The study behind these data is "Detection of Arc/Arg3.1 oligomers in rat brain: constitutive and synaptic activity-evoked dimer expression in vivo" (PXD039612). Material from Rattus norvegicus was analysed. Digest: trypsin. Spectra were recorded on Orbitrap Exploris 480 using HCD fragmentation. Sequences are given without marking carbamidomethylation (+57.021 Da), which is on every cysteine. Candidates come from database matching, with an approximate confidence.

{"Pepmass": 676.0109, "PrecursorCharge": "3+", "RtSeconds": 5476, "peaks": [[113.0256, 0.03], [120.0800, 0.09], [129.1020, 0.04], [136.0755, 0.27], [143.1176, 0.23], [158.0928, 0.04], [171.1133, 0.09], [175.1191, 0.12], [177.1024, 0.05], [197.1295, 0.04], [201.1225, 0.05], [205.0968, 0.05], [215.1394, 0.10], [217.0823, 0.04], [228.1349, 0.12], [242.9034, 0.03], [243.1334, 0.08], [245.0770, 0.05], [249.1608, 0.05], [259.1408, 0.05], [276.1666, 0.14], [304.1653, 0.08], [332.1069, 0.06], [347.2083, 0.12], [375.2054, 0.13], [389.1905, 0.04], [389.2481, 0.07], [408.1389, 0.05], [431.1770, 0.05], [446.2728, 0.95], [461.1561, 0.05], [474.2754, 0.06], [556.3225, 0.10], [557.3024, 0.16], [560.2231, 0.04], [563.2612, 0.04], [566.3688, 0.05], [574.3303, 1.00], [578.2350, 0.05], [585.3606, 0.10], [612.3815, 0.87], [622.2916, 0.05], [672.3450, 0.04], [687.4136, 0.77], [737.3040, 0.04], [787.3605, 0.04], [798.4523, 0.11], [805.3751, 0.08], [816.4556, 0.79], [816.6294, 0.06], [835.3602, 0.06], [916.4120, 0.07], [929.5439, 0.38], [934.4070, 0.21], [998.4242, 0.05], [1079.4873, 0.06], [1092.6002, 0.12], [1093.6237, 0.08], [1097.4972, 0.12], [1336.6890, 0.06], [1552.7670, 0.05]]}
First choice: AVGFVSEDEYLEIQGITR (0.99)
Bond coverage: 15 of 17; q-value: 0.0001; Precursor neutral mass: 2025.011 Da
Fragment annotation:
120.0800: immonium F
136.0755: immonium Y
143.1176: a2
158.0928: y1-NH3
171.1133: b2
175.1191: y1
177.1024: int. GF-CO
197.1295: int. IT-H2O
205.0968: int. GF
215.1394: int. IT
217.0823: int. SE
228.1349: b3
243.1334: int. LE
245.0770: int. ED
259.1408: y2-NH3
276.1666: y2
304.1653: int. VGF
332.1069: int. SED
347.2083: a4
375.2054: b4
389.2481: y3
408.1389: int. DEY
431.1770: int. VSED
446.2728: y4
461.1561: int. SEDE
474.2754: b5
556.3225: y5-H2O
557.3024: y5-NH3
574.3303: y5
672.3450: b7-H2O
687.4136: y6
787.3605: b8-H2O
798.4523: y7-H2O
805.3751: b8
816.4556: y7
916.4120: b9-H2O
929.5439: y8
934.4070: b9
1079.4873: b10-H2O
1092.6002: y9
1097.4972: b10
1336.6890: y11
1552.7670: y13